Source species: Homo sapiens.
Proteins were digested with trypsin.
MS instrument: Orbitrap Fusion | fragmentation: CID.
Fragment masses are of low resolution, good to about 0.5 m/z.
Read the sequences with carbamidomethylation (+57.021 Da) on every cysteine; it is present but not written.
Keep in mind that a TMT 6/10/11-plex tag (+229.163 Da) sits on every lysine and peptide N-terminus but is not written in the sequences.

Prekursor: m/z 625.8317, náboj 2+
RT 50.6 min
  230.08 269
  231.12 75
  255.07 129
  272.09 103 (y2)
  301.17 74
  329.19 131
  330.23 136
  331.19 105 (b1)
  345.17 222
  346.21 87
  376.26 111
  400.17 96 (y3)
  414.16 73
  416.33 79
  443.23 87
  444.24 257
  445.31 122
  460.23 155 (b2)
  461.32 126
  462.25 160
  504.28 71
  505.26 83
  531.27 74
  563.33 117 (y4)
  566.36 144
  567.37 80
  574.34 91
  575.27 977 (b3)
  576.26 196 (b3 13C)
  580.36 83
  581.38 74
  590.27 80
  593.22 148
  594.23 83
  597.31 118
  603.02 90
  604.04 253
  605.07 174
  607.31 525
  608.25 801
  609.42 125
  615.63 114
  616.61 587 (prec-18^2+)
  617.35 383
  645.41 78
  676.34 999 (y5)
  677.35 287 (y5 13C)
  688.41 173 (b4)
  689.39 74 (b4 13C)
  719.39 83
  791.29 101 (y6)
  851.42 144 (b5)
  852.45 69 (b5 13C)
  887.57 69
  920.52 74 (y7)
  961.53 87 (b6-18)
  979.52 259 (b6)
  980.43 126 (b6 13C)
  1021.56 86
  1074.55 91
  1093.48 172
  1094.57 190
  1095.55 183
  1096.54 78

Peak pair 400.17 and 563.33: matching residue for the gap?
The residue mass of tyrosine (Y) is 163.06, which matches the gap of 163.16.

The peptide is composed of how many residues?
It contains 8 residues.

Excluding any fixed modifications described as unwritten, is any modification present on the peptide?
Nope.

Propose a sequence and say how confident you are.
TEDIYQPR
Match confidence: very high

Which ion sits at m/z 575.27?
m/z 575.27 corresponds to b3, i.e. the first 3 residues (TED), charge 1+.

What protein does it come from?
Alpha-2-macroglobulin (A2M, Q7SIH1, Bos taurus), residues 1230 to 1237.

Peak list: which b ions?
b1, b2, b3, b4, b5 and b6.